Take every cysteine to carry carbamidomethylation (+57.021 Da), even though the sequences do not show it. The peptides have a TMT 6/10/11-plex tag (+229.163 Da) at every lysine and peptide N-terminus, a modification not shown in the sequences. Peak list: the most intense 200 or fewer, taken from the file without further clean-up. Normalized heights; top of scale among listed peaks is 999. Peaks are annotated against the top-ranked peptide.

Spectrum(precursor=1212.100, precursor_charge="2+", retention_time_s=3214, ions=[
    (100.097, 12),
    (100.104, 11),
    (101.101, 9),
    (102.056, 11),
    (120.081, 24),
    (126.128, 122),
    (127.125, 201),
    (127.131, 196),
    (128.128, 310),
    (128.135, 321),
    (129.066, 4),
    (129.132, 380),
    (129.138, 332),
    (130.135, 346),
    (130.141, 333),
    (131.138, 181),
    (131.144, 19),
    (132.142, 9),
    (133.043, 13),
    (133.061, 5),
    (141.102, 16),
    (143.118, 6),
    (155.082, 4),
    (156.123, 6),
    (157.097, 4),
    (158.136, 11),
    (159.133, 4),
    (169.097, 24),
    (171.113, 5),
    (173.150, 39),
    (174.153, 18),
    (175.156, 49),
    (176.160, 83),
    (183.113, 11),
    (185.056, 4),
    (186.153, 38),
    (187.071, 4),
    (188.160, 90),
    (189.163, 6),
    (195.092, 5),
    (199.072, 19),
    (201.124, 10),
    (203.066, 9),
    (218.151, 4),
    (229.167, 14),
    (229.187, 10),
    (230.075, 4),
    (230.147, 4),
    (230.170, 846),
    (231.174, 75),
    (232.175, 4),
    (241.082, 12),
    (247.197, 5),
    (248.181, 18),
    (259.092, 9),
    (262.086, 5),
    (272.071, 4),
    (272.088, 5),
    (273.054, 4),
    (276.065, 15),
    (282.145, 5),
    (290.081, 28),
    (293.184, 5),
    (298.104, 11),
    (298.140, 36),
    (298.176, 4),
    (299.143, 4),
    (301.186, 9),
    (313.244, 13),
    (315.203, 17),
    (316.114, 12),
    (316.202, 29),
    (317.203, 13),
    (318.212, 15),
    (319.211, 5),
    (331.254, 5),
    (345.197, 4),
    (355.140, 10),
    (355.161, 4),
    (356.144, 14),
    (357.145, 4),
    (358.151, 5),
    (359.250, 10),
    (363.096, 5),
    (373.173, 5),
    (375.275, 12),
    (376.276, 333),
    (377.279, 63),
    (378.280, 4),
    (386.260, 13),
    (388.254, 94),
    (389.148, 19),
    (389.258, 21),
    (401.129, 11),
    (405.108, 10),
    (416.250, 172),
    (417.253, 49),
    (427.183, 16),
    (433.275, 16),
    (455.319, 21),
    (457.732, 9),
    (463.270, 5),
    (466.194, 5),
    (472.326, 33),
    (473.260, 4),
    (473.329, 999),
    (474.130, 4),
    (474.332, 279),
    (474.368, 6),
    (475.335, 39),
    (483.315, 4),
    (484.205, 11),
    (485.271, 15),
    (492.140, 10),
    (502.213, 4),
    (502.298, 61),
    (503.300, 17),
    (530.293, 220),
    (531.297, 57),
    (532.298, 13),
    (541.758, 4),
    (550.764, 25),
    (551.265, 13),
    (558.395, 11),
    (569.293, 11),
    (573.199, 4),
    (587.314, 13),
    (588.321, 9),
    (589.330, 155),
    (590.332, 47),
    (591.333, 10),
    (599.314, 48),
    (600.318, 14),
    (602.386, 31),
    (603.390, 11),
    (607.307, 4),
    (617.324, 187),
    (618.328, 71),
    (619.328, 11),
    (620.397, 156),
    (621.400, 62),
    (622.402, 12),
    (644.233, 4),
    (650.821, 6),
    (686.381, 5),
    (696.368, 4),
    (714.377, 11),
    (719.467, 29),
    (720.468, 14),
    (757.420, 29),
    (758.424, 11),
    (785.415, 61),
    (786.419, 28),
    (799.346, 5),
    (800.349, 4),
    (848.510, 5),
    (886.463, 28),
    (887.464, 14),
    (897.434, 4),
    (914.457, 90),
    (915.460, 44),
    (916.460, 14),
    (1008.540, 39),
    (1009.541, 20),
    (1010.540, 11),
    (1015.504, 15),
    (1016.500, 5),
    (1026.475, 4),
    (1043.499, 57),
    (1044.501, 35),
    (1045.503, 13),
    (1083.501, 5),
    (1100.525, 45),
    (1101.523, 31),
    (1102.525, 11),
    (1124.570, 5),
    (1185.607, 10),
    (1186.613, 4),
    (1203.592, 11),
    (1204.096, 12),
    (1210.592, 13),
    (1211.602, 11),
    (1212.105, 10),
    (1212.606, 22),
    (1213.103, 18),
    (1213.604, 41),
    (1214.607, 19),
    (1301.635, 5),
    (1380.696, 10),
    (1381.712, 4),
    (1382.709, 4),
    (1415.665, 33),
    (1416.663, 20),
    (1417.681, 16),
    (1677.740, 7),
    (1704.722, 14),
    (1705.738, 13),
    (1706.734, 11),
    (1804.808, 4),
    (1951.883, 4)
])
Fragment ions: 376.276 is y1, 473.329 is y2, 620.397 is y3, 719.467 is y4, 848.510 is y5, 1008.540 is y6, 1380.696 is y10, 416.250 is b1, 530.293 is b2, 617.324 is b3, 714.377 is b4, 785.415 is b5, 914.457 is b6, 1043.499 is b7, 1100.525 is b8, 1415.665 is b11, 359.250 is y1-17, 455.319 is y2-18, 602.386 is y3-18, 599.314 is b3-18, 696.368 is b4-18, 897.434 is b6-17, 1026.475 is b7-17, 1083.501 is b8-17, 388.254 is a1, 502.298 is a2, 589.330 is a3, 686.381 is a4, 757.420 is a5, 886.463 is a6, 1015.504 is a7, 1203.592 is prec-17^2, 1212.105 is prec^2, 141.102 is PA-28 internal, 143.118 is GL-28 internal, 169.097 is PA internal, 171.113 is GL internal, 183.113 is LS-18 internal, 185.056 is SD-18 internal, 187.071 is EG internal, 201.124 is LS internal, 203.066 is SD internal, 241.082 is EE-18 internal, 259.092 is EE internal, 262.086 is CE-28 internal, 272.071 is CE-18 internal, 276.065 is DC internal, 290.081 is CE internal, 298.104 is EEG-18 internal, 298.140 is PAE internal, 316.114 is EEG internal, 363.096 is SDC internal, 373.173 is GLSD internal, 389.148 is CEV internal, 405.108 is DCE internal, 427.183 is PAEE internal, 484.205 is PAEEG internal, 492.140 is SDCE internal, 102.056 is E immonium, 120.081 is F immonium, 133.043 is C(cam) immonium, 230.170 is tag ion, 126.128 is reporter ion, 127.125 is reporter ion, 127.131 is reporter ion, 128.128 is reporter ion, 128.135 is reporter ion, 129.132 is reporter ion, 129.138 is reporter ion, 130.135 is reporter ion, 130.141 is reporter ion, 131.138 is reporter ion, 131.144 is reporter ion, 132.142 is reporter ion+i, 231.174 is tag ion+i, 232.175 is tag ion+2i, 299.143 is PAE internal+i, 377.279 is y1+i, 378.280 is y1+2i, 389.258 is a1+i, 417.253 is b1+i, 474.332 is y2+i, 475.335 is y2+2i, 503.300 is a2+i, 531.297 is b2+i, 532.298 is b2+2i, 590.332 is a3+i, 591.333 is a3+2i, 600.318 is b3-18+i, 603.390 is y3-18+i, 618.328 is b3+i, 619.328 is b3+2i, 621.400 is y3+i, 622.402 is y3+2i, 720.468 is y4+i, 758.424 is a5+i, 786.419 is b5+i, 887.464 is a6+i, 915.460 is b6+i, 916.460 is b6+2i, 1009.541 is y6+i, 1010.540 is y6+2i, 1016.500 is a7+i, 1044.501 is b7+i, 1045.503 is b7+2i, 1101.523 is b8+i, 1102.525 is b8+2i, 1204.096 is prec-17^2+i, 1212.606 is prec^2+i, 1213.103 is prec^2+2i, 1213.604 is prec^2+3i, 1416.663 is b11+i
Top candidate: WNSPAEEGLSDCEVFPK
Probability correct: 99%
Modifications: only the fixed ones | Matched intensity: 89% | Bonds covered: 14 of 16 | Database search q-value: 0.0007 | Source protein: Heat shock 70 kDa protein 4 (Hspa4, Q61316) | Taxon: Mus musculus | Neutral mass: 2422.185 Da

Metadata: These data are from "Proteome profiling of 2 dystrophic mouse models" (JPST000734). The sample was obtained from Mus musculus. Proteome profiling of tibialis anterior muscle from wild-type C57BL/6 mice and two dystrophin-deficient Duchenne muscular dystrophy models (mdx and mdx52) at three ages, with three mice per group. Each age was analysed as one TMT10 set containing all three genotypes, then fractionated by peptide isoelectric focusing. Sample conditions: strain: C57BL/6 background; material: tibialis anterior muscle; health: mixed: healthy and Duchenne muscular dystrophy models; time: 16 weeks of age; multiplexed genotypes: wild type, mdx, mdx52 (3 mice each); fraction: IEF fraction 21. Digestion protease: trypsin. Data were collected with HCD fragmentation on Q Exactive.